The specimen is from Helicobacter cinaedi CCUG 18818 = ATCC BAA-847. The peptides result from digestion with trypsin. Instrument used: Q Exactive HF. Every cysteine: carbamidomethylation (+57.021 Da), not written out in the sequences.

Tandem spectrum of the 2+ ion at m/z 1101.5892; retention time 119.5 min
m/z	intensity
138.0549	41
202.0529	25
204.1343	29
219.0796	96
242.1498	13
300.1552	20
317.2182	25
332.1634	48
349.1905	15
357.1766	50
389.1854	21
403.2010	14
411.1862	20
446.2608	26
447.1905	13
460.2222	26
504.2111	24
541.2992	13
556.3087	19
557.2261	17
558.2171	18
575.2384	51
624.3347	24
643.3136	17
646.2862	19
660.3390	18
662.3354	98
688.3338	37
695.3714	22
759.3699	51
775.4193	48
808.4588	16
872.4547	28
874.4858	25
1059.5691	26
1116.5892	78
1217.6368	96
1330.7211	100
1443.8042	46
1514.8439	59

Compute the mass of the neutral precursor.
2201.164 Da. Working: subtract the proton mass 1.00728 from the m/z, then multiply by 2.

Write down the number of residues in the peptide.
21 residues long.

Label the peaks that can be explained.
ion	m/z
y2 +GK	204.1343
y3 +L	317.2182
y4 +E	446.2608
y6 +SE	662.3354
y7 +I	775.4193
y8 +V	874.4858
y10 +GQ	1059.5691
y11 +G	1116.5892
y12 +T	1217.6368
y13 +L	1330.7211
y14 +I	1443.8042
y15 +A	1514.8439
b2 +AM(ox)	219.0796
b3 +L	332.1634
b4 +Q	460.2222
b6 +DI	688.3338
b7 +A	759.3699
b8 +I	872.4547
b5-NH3	558.2171
b6-CH4SO	624.3347
b7-CH4SO	695.3714
b8-CH4SO	808.4588
a6	660.3390
LQ internal	242.1498
DIA internal	300.1552
LQD internal	357.1766
M(ox)LQ internal	389.1854
M(ox)LQD internal	504.2111

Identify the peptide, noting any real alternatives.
{"AM(ox)LQDIAILTGGQVISEELGK": "99%"}

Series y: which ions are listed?
y2, y3, y4, y6, y7, y8, y10, y11, y12, y13, y14 and y15.

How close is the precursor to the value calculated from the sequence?
Computed m/z 1101.5879, giving +1.1 ppm error.

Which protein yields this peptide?
Chaperonin GroEL (groEL, A0AAI8QI73), residues 286 to 306.